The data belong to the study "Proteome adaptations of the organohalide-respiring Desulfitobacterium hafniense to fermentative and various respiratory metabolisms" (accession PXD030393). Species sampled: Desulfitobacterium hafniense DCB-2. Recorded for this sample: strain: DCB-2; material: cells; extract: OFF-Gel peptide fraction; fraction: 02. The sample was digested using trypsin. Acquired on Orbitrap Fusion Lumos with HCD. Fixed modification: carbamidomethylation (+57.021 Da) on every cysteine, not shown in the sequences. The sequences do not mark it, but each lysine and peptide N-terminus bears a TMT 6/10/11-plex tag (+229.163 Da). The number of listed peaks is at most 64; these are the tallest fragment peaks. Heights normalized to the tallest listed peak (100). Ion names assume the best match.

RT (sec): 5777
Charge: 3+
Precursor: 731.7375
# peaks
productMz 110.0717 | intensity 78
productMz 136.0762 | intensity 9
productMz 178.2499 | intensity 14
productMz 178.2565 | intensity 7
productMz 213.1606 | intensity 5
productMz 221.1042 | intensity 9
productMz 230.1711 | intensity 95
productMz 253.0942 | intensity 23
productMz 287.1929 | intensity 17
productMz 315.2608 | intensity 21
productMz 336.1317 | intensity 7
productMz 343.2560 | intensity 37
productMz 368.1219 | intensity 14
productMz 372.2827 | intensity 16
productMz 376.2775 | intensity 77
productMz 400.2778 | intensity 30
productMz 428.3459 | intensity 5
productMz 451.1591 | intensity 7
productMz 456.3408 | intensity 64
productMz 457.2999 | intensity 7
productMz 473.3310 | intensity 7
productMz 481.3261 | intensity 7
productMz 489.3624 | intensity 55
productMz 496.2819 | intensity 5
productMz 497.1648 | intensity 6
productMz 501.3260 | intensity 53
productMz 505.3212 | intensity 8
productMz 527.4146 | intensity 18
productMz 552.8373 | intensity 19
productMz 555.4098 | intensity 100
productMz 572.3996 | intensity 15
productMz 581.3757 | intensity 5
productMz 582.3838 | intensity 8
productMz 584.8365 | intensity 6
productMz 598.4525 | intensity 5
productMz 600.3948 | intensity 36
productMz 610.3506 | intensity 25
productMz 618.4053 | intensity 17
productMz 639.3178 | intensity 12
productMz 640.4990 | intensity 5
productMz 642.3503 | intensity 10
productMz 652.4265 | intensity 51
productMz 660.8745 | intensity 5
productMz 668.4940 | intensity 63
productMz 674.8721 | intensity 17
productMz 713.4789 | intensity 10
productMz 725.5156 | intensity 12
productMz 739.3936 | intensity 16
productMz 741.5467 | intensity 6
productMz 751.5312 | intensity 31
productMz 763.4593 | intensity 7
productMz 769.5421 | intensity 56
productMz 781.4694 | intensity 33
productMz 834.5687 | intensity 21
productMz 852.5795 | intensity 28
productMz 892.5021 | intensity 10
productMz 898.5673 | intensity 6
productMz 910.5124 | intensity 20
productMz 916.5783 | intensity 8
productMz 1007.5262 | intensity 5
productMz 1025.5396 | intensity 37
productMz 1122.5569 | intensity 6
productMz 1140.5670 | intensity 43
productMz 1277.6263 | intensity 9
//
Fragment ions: 376.2775 = y1+ +K, 489.3624 = y2+ +L, 652.4265 = y3+ +Y, 781.4694 = y4+ +E, 910.5124 = y5+ +E, 1025.5396 = y6+ +D, 1140.5670 = y7+ +D, 1277.6263 = y8+ +H, 639.3178 = y8++, 343.2560 = b1+ +I, 456.3408 = b2+ +L, 555.4098 = b3+ +V, 668.4940 = b4+ +L, 769.5421 = b5+ +T, 916.5783 = b6+ +M[Oxidation], 584.8365 = b8++ +HD, 642.3503 = b9++ +D, 763.4593 = y4-H2O+, 892.5021 = y5-H2O+, 1007.5262 = y6-H2O+, 1122.5569 = y7-H2O+, 751.5312 = b5-H2O+, 852.5795 = b6-CH4SO+, 898.5673 = b6-H2O+, 315.2608 = a1+, 428.3459 = a2+, 527.4146 = a3+, 640.4990 = a4+, 741.5467 = a5+, 213.1606 = int. LV, 253.0942 = int. HD, 368.1219 = int. HDD, 497.1648 = int. HDDE, 110.0717 = imm H, 136.0762 = imm Y, 230.1711 = whole tag
Sequence: ILVLTM[Oxidation]HDDEEYLK [secure]
Mods: oxidation on M6 | Mass error: +4.7 ppm | Matched intensity: 72% | Cleavages seen: 13 of 13 | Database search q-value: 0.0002